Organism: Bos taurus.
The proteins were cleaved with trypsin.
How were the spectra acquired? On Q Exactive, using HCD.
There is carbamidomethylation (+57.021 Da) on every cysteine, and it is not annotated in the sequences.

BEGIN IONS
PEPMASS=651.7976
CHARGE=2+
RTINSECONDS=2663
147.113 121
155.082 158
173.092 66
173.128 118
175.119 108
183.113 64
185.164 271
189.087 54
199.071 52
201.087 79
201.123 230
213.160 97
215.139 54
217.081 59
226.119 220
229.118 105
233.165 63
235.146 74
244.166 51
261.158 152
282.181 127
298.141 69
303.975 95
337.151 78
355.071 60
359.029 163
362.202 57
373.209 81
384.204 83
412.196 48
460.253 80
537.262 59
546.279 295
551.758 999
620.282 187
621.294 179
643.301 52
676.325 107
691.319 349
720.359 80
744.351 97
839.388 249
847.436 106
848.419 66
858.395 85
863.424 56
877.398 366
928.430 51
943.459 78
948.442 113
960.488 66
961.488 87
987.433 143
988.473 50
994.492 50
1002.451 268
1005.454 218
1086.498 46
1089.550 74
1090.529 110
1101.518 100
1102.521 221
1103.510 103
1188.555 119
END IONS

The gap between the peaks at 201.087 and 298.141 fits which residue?
The interval measures 97.054 and matches proline (P), residue mass 97.053.

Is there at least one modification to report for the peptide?
No reportable modification.

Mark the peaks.
173.092 = a2, 175.119 = y1, 201.087 = b2, 226.119 = internal APG, 298.141 = b3, 337.151 = b4-18, 412.196 = internal PGAW, 460.253 = y4, 551.758 = y10(2+), 620.282 = y5, 691.319 = y6, 877.398 = y7, 948.442 = y8, 1005.454 = y9

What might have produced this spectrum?
EAPGAWACGVER [confident, 99%]
Probable co-eluting peptide: ISVYYNEATGGK/2 at m/z 651.32, with 147.113 = y1, 201.123 = b2, 261.158 = y3, 362.202 = y4, 676.325 = y7, 839.388 = y8, 1002.451 = y9, 1101.518 = y10, 1188.555 = y11